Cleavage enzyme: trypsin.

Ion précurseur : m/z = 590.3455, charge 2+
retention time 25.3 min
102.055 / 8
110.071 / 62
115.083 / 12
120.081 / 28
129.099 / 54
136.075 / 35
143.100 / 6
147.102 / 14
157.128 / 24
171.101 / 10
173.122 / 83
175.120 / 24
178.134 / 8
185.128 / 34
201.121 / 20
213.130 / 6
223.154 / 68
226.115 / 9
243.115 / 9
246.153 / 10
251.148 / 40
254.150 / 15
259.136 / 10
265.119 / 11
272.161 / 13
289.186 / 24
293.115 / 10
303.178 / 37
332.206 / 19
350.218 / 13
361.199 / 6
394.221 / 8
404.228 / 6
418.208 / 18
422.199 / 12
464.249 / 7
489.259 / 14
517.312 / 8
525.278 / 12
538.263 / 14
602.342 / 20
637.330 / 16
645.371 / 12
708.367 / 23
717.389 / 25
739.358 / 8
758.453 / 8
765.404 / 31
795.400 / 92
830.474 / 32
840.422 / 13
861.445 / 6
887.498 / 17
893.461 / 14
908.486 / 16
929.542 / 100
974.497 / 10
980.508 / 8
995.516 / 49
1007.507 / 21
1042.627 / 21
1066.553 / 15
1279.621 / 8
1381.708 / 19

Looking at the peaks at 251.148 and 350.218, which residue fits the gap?
Measured gap 99.070 versus residue mass 99.068: a match to valine (V).

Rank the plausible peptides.
HIVISLVN[Deamidated]GAR, probability 98%

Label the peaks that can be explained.
110.071 -> immonium H; 175.120 -> y1; 223.154 -> a2; 246.153 -> y2; 251.148 -> b2; 259.136 -> y5++; 303.178 -> y3; 332.206 -> b3-H2O; 350.218 -> b3; 418.208 -> y4; 717.389 -> y7; 830.474 -> y8; 929.542 -> y9; 1042.627 -> y10

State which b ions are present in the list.
b2 and b3.

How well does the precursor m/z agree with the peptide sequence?
That is an error of -0.6 ppm, since the calculated m/z is 590.3459.

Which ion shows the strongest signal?
m/z: 929.542 | Ion: y9 | Description: the last 9 residues (VISLVNGAR), charge 1+

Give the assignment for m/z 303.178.
The ion observed at m/z 303.178 is y3. It represents the last 3 residues (GAR), charge 1+.